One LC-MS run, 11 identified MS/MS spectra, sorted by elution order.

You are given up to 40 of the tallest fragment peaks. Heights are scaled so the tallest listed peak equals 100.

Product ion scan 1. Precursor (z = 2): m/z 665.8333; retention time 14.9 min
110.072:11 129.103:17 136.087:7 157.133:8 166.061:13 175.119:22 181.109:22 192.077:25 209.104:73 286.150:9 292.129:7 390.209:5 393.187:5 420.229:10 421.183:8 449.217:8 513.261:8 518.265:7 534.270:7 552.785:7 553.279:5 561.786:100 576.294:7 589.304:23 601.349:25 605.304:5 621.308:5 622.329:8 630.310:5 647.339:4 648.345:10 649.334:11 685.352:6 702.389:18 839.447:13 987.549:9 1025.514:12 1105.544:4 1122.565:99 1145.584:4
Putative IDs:
* AHPGEHLAQGASR: very strong, 99%
Interpreted peaks:
110.072 11 H immonium
129.103 17 unknown
136.087 7 unknown
157.133 8 unknown
166.061 13 unknown
175.119 22 y1
181.109 22 a2
192.077 25 unknown
209.104 73 b2
286.150 9 y6-H2O 2+
292.129 7 unknown
390.209 5 y4
393.187 5 unknown
420.229 10 y8 2+
421.183 8 internal HPGE
449.217 8 unknown
513.261 8 y10 2+
518.265 7 y5
534.270 7 internal PGEHL
552.785 7 y11-H2O 2+
553.279 5 unknown
561.786 100 y11 2+
576.294 7 unknown
589.304 23 y6
601.349 25 unknown
605.304 5 internal PGEHLA
621.308 5 y12-H2O 2+
622.329 8 unknown
630.310 5 y12 2+
647.339 4 unknown
648.345 10 unknown
649.334 11 unknown
685.352 6 unknown
702.389 18 y7
839.447 13 y8
987.549 9 unknown
1025.514 12 y10
1105.544 4 y11-NH3
1122.565 99 y11
1145.584 4 unknown

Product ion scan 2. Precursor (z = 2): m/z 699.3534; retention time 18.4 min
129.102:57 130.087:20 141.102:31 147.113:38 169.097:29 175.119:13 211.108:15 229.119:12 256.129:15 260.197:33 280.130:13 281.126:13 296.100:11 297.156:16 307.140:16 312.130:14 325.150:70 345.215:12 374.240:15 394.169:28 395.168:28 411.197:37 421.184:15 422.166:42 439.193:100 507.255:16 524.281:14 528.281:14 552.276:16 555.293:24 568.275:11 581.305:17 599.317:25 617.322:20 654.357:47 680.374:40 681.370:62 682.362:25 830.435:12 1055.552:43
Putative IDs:
* PASSPQNVANSPTK: very strong, 99%
Interpreted peaks:
129.102 57 y1-H2O
130.087 20 y1-NH3
141.102 31 a2
147.113 38 y1
169.097 29 b2
175.119 13 unknown
211.108 15 unknown
229.119 12 unknown
256.129 15 b3
260.197 33 unknown
280.130 13 unknown
281.126 13 unknown
296.100 11 unknown
297.156 16 unknown
307.140 16 unknown
312.130 14 unknown
325.150 70 b4-H2O
345.215 12 y3
374.240 15 unknown
394.169 28 unknown
395.168 28 unknown
411.197 37 unknown
421.184 15 unknown
422.166 42 unknown
439.193 100 unknown
507.255 16 unknown
524.281 14 unknown
528.281 14 y10 2+
552.276 16 unknown
555.293 24 unknown
568.275 11 b6
581.305 17 unknown
599.317 25 y6-H2O
617.322 20 y6
654.357 47 unknown
680.374 40 unknown
681.370 62 unknown
682.362 25 unknown
830.435 12 y8
1055.552 43 y10

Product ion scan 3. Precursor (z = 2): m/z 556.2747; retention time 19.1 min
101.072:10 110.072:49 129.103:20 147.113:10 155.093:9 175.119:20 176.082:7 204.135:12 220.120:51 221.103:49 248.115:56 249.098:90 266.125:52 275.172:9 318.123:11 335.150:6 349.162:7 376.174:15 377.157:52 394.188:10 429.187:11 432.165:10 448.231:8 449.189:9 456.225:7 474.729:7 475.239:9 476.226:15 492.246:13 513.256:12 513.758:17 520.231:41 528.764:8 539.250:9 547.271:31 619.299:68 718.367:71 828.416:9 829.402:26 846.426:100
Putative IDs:
* QHQVVANC[Carbamidomethyl]R: very strong, 99%
Interpreted peaks:
101.072 10 a1
110.072 49 H immonium
129.103 20 unknown
147.113 10 unknown
155.093 9 unknown
175.119 20 y1
176.082 7 unknown
204.135 12 unknown
220.120 51 unknown
221.103 49 unknown
248.115 56 b2-H2O
249.098 90 b2-NH3
266.125 52 b2
275.172 9 unknown
318.123 11 y2-NH3
335.150 6 y2
349.162 7 unknown
376.174 15 b3-H2O
377.157 52 b3-NH3
394.188 10 b3
429.187 11 unknown
432.165 10 y3-NH3
448.231 8 unknown
449.189 9 y3
456.225 7 unknown
474.729 7 unknown
475.239 9 b4-H2O
476.226 15 b4-NH3
492.246 13 y8 2+
513.256 12 unknown
513.758 17 unknown
520.231 41 y4
528.764 8 unknown
539.250 9 unknown
547.271 31 p-H2O 2+
619.299 68 y5
718.367 71 y6
828.416 9 unknown
829.402 26 y7-NH3
846.426 100 y7

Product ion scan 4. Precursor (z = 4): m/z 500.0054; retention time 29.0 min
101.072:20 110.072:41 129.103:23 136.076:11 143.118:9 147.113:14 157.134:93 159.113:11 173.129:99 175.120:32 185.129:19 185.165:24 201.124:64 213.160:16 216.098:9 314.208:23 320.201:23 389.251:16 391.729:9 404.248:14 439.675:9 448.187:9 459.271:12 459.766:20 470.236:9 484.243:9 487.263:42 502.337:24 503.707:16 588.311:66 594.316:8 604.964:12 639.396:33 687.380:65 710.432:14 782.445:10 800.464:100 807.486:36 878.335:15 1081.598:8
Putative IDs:
* ALSGTNHEHDQPAHLTLR: strong, 90%
Interpreted peaks:
101.072 20 Q immonium
110.072 41 H immonium
129.103 23 unknown
136.076 11 unknown
143.118 9 unknown
147.113 14 unknown
157.134 93 a2
159.113 11 unknown
173.129 99 unknown
175.120 32 y1
185.129 19 b2
185.165 24 unknown
201.124 64 unknown
213.160 16 unknown
216.098 9 unknown
314.208 23 unknown
320.201 23 y5 2+
389.251 16 y3
391.729 9 unknown
404.248 14 y7 2+
439.675 9 unknown
448.187 9 unknown
459.271 12 y8-H2O 2+
459.766 20 y8-NH3 2+
470.236 9 unknown
484.243 9 unknown
487.263 42 unknown
502.337 24 y4
503.707 16 unknown
588.311 66 unknown
594.316 8 y10 2+
604.964 12 y16 3+
639.396 33 y5
687.380 65 unknown
710.432 14 y6
782.445 10 unknown
800.464 100 unknown
807.486 36 y7
878.335 15 unknown
1081.598 8 unknown

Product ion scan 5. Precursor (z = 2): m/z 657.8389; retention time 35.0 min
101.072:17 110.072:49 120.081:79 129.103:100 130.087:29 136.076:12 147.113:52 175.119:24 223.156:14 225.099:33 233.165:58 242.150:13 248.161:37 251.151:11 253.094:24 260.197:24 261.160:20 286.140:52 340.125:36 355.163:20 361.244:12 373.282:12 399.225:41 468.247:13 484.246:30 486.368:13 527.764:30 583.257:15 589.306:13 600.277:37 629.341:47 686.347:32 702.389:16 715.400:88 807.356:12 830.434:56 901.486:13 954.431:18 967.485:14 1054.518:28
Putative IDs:
* FLSHDPEQLTK: very strong, 99%
Interpreted peaks:
101.072 17 Q immonium
110.072 49 H immonium
120.081 79 F immonium
129.103 100 y1-H2O
130.087 29 y1-NH3
136.076 12 unknown
147.113 52 y1
175.119 24 unknown
223.156 14 unknown
225.099 33 internal SH
233.165 58 a2
242.150 13 internal QL
248.161 37 y2
251.151 11 unknown
253.094 24 internal HD
260.197 24 unknown
261.160 20 b2
286.140 52 unknown
340.125 36 internal SHD
355.163 20 internal PEQ
361.244 12 y3
373.282 12 unknown
399.225 41 unknown
468.247 13 internal PEQL
484.246 30 y8 2+
486.368 13 unknown
527.764 30 y9 2+
583.257 15 unknown
589.306 13 unknown
600.277 37 b5
629.341 47 unknown
686.347 32 unknown
702.389 16 unknown
715.400 88 y6
807.356 12 unknown
830.434 56 y7
901.486 13 unknown
954.431 18 b8
967.485 14 y8
1054.518 28 y9

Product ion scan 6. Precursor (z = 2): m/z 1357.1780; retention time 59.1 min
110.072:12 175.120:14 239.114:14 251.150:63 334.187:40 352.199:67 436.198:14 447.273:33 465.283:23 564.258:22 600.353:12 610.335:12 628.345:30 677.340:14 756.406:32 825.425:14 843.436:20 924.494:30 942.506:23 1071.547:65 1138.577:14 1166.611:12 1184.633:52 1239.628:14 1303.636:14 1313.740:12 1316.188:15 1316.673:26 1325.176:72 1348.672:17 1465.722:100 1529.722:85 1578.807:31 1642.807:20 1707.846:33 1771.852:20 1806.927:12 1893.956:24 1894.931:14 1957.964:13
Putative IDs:
* LHTIYQSVELPETHQM[Oxidation]LLQTC[Carbamidomethyl]R: very strong, 98%
Interpreted peaks:
110.072 12 H immonium
175.120 14 y1
239.114 14 internal HT
251.150 63 b2
334.187 40 b3-H2O
352.199 67 b3
436.198 14 y3
447.273 33 b4-H2O
465.283 23 b4
564.258 22 y4
600.353 12 a5
610.335 12 b5-H2O
628.345 30 b5
677.340 14 y5
756.406 32 b6
825.425 14 b7-H2O
843.436 20 b7
924.494 30 b8-H2O
942.506 23 b8
1071.547 65 b9
1138.577 14 y9-CH4SO
1166.611 12 unknown
1184.633 52 b10
1239.628 14 y10-CH4SO
1303.636 14 y10
1313.740 12 unknown
1316.188 15 unknown
1316.673 26 unknown
1325.176 72 p-CH4SO 2+
1348.672 17 p-NH3 2+
1465.722 100 y12-CH4SO
1529.722 85 y12
1578.807 31 y13-CH4SO
1642.807 20 y13
1707.846 33 y14-CH4SO
1771.852 20 y14
1806.927 12 y15-CH4SO
1893.956 24 y16-CH4SO
1894.931 14 unknown
1957.964 13 y16

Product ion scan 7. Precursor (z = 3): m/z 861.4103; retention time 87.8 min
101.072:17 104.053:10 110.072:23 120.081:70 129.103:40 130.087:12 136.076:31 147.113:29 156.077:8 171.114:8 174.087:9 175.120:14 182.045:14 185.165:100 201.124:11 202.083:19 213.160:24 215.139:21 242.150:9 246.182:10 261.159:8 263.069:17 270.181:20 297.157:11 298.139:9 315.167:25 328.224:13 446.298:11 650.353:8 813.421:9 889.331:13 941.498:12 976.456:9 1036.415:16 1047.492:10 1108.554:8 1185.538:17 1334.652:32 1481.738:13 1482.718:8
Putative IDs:
* VIGAMC[Carbamidomethyl]FGQHFPESSDEMLSLVK: strong, 90%
Interpreted peaks:
101.072 17 Q immonium
104.053 10 M immonium
110.072 23 H immonium
120.081 70 F immonium
129.103 40 y1-H2O
130.087 12 y1-NH3
136.076 31 unknown
147.113 29 y1
156.077 8 unknown
171.114 8 internal IG
174.087 9 unknown
175.120 14 unknown
182.045 14 unknown
185.165 100 a2
201.124 11 internal LS
202.083 19 unknown
213.160 24 b2
215.139 21 y4-NH3 2+
242.150 9 internal IGA
246.182 10 y2
261.159 8 unknown
263.069 17 unknown
270.181 20 b3
297.157 11 unknown
298.139 9 unknown
315.167 25 unknown
328.224 13 unknown
446.298 11 y4
650.353 8 unknown
813.421 9 unknown
889.331 13 unknown
941.498 12 unknown
976.456 9 unknown
1036.415 16 unknown
1047.492 10 unknown
1108.554 8 y10
1185.538 17 y21 2+
1334.652 32 y12
1481.738 13 unknown
1482.718 8 unknown

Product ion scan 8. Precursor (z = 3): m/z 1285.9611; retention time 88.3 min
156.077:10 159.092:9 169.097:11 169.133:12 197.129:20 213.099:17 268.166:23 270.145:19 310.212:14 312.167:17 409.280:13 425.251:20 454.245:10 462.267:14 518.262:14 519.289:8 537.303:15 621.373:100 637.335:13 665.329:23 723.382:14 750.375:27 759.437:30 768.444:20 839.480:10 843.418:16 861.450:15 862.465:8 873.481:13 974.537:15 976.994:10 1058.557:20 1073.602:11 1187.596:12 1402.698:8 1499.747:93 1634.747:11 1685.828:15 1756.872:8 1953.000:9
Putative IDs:
* FATEATSDWLNANNVPATPVAWPSQEGQNPSLSSIR: strong, 90%
Interpreted peaks:
156.077 10 unknown
159.092 9 W immonium
169.097 11 unknown
169.133 12 unknown
197.129 20 unknown
213.099 17 unknown
268.166 23 internal VPA
270.145 19 internal PAT
310.212 14 unknown
312.167 17 unknown
409.280 13 unknown
425.251 20 unknown
454.245 10 internal PVAW
462.267 14 y4
518.262 14 unknown
519.289 8 unknown
537.303 15 internal PATPVA
621.373 100 unknown
637.335 13 unknown
665.329 23 unknown
723.382 14 unknown
750.375 27 y14 2+
759.437 30 y7
768.444 20 unknown
839.480 10 unknown
843.418 16 y15 2+
861.450 15 unknown
862.465 8 unknown
873.481 13 y8
974.537 15 unknown
976.994 10 y18 2+
1058.557 20 y10
1073.602 11 unknown
1187.596 12 y11
1402.698 8 y13
1499.747 93 y14
1634.747 11 b15
1685.828 15 y15
1756.872 8 y16
1953.000 9 y18

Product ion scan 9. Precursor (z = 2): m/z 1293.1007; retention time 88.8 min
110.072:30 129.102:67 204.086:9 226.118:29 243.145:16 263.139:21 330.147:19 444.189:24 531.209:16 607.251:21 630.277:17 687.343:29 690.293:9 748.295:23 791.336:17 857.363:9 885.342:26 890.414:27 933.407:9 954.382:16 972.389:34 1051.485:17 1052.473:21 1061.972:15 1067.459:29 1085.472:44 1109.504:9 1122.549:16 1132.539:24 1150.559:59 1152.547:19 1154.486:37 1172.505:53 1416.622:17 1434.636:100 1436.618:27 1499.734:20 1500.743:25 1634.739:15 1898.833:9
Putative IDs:
* KNPMTNYTTVPQEFMDHSISPF with an M+1 precursor: strong, 90%
Interpreted peaks:
110.072 30 H immonium
129.102 67 unknown
204.086 9 unknown
226.118 29 b2-NH3
243.145 16 b2
263.139 21 y2
330.147 19 internal PMT
444.189 24 internal NPMT
531.209 16 unknown
607.251 21 internal PMTNY
630.277 17 unknown
687.343 29 y6
690.293 9 unknown
748.295 23 internal PQEFMD
791.336 17 unknown
857.363 9 unknown
885.342 26 unknown
890.414 27 unknown
933.407 9 y8
954.382 16 unknown
972.389 34 unknown
1051.485 17 b9
1052.473 21 b18-H2O 2+
1061.972 15 unknown
1067.459 29 unknown
1085.472 44 unknown
1109.504 9 b19-NH3 2+
1122.549 16 unknown
1132.539 24 b10-H2O
1150.559 59 b10
1152.547 19 unknown
1154.486 37 unknown
1172.505 53 unknown
1416.622 17 y12-H2O
1434.636 100 y12
1436.618 27 unknown
1499.734 20 unknown
1500.743 25 unknown
1634.739 15 y14
1898.833 9 y16

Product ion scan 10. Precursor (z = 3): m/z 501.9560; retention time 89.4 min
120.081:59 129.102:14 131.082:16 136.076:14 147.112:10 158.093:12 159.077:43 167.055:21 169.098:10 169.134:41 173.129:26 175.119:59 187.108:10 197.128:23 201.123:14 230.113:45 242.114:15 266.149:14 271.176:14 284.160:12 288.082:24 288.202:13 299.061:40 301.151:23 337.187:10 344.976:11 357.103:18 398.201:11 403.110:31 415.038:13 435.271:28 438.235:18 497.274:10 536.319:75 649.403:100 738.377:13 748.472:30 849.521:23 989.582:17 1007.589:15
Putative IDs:
* TGAAPVSATVLTFLR: very strong, 99%
Interpreted peaks:
120.081 59 F immonium
129.102 14 unknown
131.082 16 a2
136.076 14 unknown
147.112 10 unknown
158.093 12 y1-NH3
159.077 43 b2
167.055 21 unknown
169.098 10 internal AP
169.134 41 internal PV-CO
173.129 26 internal TV-CO
175.119 59 y1
187.108 10 internal VS
197.128 23 internal PV
201.123 14 internal TV
230.113 45 b3
242.114 15 unknown
266.149 14 internal PVS-H2O
271.176 14 y2-NH3
284.160 12 internal PVS
288.082 24 unknown
288.202 13 y2
299.061 40 unknown
301.151 23 b4
337.187 10 unknown
344.976 11 unknown
357.103 18 unknown
398.201 11 b5
403.110 31 unknown
415.038 13 unknown
435.271 28 y3
438.235 18 unknown
497.274 10 b6
536.319 75 y4
649.403 100 y5
738.377 13 b9-H2O
748.472 30 y6
849.521 23 y7
989.582 17 y9-H2O
1007.589 15 y9

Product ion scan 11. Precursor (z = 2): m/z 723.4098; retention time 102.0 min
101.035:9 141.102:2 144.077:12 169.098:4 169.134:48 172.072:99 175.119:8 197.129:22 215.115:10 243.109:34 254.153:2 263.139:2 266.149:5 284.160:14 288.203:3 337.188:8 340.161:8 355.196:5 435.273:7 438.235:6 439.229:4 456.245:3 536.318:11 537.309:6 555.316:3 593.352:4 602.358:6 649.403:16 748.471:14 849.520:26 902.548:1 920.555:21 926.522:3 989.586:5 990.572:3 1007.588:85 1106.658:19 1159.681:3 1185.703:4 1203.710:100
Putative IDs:
* [Carbamyl]-GAAPVSATVLTFLR: very strong, 99%
Interpreted peaks:
101.035 9 b1
141.102 2 internal AP-CO
144.077 12 a2
169.098 4 internal AP
169.134 48 internal PV-CO
172.072 99 b2
175.119 8 y1
197.129 22 internal PV
215.115 10 a3
243.109 34 b3
254.153 2 unknown
263.139 2 unknown
266.149 5 internal PVS-H2O
284.160 14 internal PVS
288.203 3 y2
337.188 8 unknown
340.161 8 b4
355.196 5 internal APVS
435.273 7 y3
438.235 6 unknown
439.229 4 b5
456.245 3 internal PVSAT
536.318 11 y4
537.309 6 unknown
555.316 3 internal PVSATV
593.352 4 y11-H2O 2+
602.358 6 y11 2+
649.403 16 y5
748.471 14 y6
849.520 26 y7
902.548 1 y8-H2O
920.555 21 y8
926.522 3 unknown
989.586 5 y9-H2O
990.572 3 unknown
1007.588 85 y9
1106.658 19 y10
1159.681 3 unknown
1185.703 4 y11-H2O
1203.710 100 y11

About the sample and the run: Biological source: Homo sapiens. Conditions of this sample: material: liver tissue; method: LC-MS/MS, Q Exactive HF. MS/MS fragmentation: HCD.